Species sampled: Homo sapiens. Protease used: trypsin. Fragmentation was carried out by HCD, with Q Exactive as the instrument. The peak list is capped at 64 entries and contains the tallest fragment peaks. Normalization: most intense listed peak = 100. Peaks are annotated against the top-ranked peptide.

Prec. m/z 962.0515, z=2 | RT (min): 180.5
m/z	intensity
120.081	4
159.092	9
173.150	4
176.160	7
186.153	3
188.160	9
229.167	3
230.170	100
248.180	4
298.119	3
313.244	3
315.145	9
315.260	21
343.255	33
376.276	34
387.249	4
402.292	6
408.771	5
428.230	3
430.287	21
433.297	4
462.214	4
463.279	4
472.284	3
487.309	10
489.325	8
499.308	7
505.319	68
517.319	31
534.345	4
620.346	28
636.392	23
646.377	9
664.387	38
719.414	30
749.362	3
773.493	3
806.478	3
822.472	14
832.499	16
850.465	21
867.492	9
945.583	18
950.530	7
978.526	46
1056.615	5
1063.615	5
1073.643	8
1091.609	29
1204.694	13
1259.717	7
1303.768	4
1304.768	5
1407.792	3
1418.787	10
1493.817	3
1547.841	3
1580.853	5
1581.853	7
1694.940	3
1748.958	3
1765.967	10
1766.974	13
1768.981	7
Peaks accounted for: y1 +K(+229.16) 376.276, y2 +E 505.319, y3 +D 620.346, y4 +V 719.414, y5 +I 832.499, y6 +L 945.583, y7 +Q 1073.643, y8 +W 1259.717, y10 +SF 1493.817, y11 +S 1580.853, b1 +(+229.16)-L 343.255, b2 +S 430.287, b3 +S 517.319, b4 +F 664.387, b5 +W 850.465, b6 +Q 978.526, b7 +L 1091.609, b8 +I 1204.694, b9 +V 1303.768, b10 +D 1418.787, b11 +E 1547.841, y2-H2O 487.309, y7-NH3 1056.615, b3-H2O 499.308, b4-H2O 646.377, a1 315.260, a2 402.292, a3 489.325, a4 636.392, a5 822.472, a6 950.530, a7 1063.615, internal-WQ 315.145, internal-WQL 428.230, internal-FWQ 462.214, immonium F 120.081, immonium W 159.092, whole tag 230.170, b9 isotope 1304.768, y11 isotope 1581.853
Call: (+229.16)-LSSFWQLIVDEK(+229.16)
Certainty: confident, 99%
Modifications: a TMT 6/10/11-plex tag on the N-terminus and a TMT 6/10/11-plex tag on K12; Calculated mass: 1922.0919 Da; Precursor error: -1.8 ppm; Share of listed intensity explained: 86%; Backbone bonds with an ion: 11 of 11; Protein: Stalled ribosome sensor GCN1 (GCN1, Q92616); Protein positions: 510-521; Protein's organism: Homo sapiens